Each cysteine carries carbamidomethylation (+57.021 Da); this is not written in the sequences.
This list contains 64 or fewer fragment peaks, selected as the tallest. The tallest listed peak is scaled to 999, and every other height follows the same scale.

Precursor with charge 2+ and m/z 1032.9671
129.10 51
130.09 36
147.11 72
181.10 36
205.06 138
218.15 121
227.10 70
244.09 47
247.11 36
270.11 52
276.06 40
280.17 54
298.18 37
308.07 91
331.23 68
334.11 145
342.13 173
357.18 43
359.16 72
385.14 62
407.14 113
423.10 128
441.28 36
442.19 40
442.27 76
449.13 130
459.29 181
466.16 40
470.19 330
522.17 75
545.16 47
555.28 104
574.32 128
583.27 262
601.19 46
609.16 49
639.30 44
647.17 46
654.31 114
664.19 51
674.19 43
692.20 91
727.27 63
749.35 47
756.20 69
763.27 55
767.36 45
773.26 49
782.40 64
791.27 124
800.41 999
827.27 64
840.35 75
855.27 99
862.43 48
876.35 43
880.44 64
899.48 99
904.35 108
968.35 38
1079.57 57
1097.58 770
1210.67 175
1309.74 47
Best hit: M[Oxidation]GEDCM[Oxidation]VLPTVPEDQIAK
Match confidence: very strong, 99%
Mods: oxidation on M1 and oxidation on M6; Calculated mass: 2063.9214 Da; Error: -0.8 ppm; Intensity explained: 86%; Cleavages seen: 14 of 17; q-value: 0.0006; Protein: 1-Cys peroxiredoxin (LOC118267240, A0A2H1WM86)
Identified fragments:
129.10 51 y1-H2O
130.09 36 y1-NH3
147.11 72 y1
181.10 36 unknown
205.06 138 b2
218.15 121 y2
227.10 70 PE internal
244.09 47 DQ internal
247.11 36 M[Oxidation]V internal
270.11 52 b3-CH4SO
276.06 40 DC internal
280.17 54 PTV-H2O internal
298.18 37 PTV internal
308.07 91 CM[Oxidation] internal
331.23 68 y3
334.11 145 b3
342.13 173 PED internal
357.18 43 DQI internal
359.16 72 unknown
385.14 62 b4-CH4SO
407.14 113 CM[Oxidation]V internal
423.10 128 DCM[Oxidation] internal
441.28 36 y4-H2O
442.19 40 unknown
442.27 76 y4-NH3
449.13 130 b4
459.29 181 y4
466.16 40 unknown
470.19 330 PEDQ internal
522.17 75 DCM[Oxidation]V internal
545.16 47 b5-CH4SO
555.28 104 unknown
574.32 128 y5
583.27 262 PEDQI internal
601.19 46 unknown
609.16 49 b5
639.30 44 PTVPED internal
647.17 46 unknown
654.31 114 PEDQIA internal
664.19 51 unknown
674.19 43 unknown
692.20 91 b6-CH4SO
727.27 63 unknown
749.35 47 unknown
756.20 69 b6
763.27 55 unknown
767.36 45 unknown
773.26 49 unknown
782.40 64 y7-H2O
791.27 124 b7-CH4SO
800.41 999 y7
827.27 64 a7
840.35 75 unknown
855.27 99 b7
862.43 48 unknown
876.35 43 unknown
880.44 64 unknown
899.48 99 y8
904.35 108 b8-CH4SO
968.35 38 b8
1079.57 57 y10-H2O
1097.58 770 y10
1210.67 175 y11
1309.74 47 y12

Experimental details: The study covers Spodoptera frugiperda and Trichoplusia ni. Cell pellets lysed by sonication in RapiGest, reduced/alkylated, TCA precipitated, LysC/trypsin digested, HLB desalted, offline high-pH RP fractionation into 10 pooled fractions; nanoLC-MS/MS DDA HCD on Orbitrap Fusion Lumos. Sample details: strain: Sf21; material: cells; extract: tryptic peptides, high pH reversed-phase prefractionated; method: MaxQuant Andromeda peak list, HCD FTMS. enzyme=trypsin. Fragment peaks have been charge-reduced to 1+ wherever their charge could be determined.